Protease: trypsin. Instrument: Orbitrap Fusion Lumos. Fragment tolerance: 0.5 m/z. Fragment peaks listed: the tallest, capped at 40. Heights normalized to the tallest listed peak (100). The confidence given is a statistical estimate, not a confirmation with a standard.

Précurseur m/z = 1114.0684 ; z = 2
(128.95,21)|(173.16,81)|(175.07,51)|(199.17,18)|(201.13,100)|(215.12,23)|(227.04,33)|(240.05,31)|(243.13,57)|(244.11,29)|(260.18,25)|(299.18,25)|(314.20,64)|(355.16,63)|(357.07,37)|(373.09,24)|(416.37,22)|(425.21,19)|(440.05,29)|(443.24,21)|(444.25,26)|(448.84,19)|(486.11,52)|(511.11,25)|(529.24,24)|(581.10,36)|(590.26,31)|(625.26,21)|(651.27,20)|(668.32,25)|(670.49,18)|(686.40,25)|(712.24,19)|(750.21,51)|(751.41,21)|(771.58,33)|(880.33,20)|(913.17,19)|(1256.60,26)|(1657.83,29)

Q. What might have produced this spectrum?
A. SLLEQDLATYITEC[Carbamidomethyl]SSLKR
Match probability: 0.99

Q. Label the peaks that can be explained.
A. 175.07: y1+, 416.37: y3+, 590.26: y5+, 750.21: y6+, 1256.60: y10+, 771.58: y13++, 201.13: b2+, 314.20: b3+, 443.24: b4+, 686.40: b6+, 670.49: y11-H2O++, 425.21: b4-H2O+, 668.32: b6-H2O+, 173.16: a2+, 751.41: y6+ isotope

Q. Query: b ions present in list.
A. b2, b3, b4 and b6.

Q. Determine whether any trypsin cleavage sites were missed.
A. 1; cleavage was missed after K18.